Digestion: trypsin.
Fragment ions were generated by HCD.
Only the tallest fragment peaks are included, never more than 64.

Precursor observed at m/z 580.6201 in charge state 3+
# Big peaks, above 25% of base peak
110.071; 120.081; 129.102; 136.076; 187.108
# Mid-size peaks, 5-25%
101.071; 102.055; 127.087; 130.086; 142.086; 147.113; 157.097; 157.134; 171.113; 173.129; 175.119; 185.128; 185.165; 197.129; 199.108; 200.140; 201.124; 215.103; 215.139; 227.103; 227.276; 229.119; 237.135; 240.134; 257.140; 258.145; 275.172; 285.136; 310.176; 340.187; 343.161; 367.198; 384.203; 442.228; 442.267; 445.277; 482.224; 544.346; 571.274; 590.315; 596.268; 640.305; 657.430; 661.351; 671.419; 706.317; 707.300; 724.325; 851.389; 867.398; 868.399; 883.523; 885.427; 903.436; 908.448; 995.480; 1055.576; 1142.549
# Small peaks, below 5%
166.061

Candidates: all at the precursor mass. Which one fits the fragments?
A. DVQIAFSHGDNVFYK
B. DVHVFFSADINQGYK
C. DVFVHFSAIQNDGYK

DVFVHFSAIQNDGYK, listed as C.

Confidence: 99%
Labelled peaks: 101.071 [imm(Q)], 110.071 [imm(H)], 120.081 [imm(F)], 129.102 [y(1)-H2O], 130.086 [y(1)-NH3], 136.076 [imm(Y)], 147.113 [y(1)], 157.134 [int. AI-CO], 185.128 [int. AI], 187.108 [a(2)], 215.103 [b(2)], 237.135 [int. VH], 257.140 [int. HF-CO], 285.136 [int. HF], 310.176 [y(2)], 367.198 [y(3)], 384.203 [int. FVH], 482.224 [y(4)], 596.268 [y(5)], 640.305 [y(11)^2], 706.317 [y(6)-H2O], 707.300 [y(6)-NH3], 724.325 [y(6)], 885.427 [b(8)-H2O], 903.436 [b(8)], 908.448 [y(8)], 995.480 [y(9)], 1142.549 [y(10)]
Looks chimeric with: GDLGVEIGDPELVGIQK, charge 3, m/z 580.31; its peaks: 275.172 [y(2)], 343.161 [b(4)], 442.228 [b(5)], 445.277 [y(4)], 544.346 [y(5)], 571.274 [b(6)], 657.430 [y(6)], 883.523 [y(8)], 1055.576 [y(10)]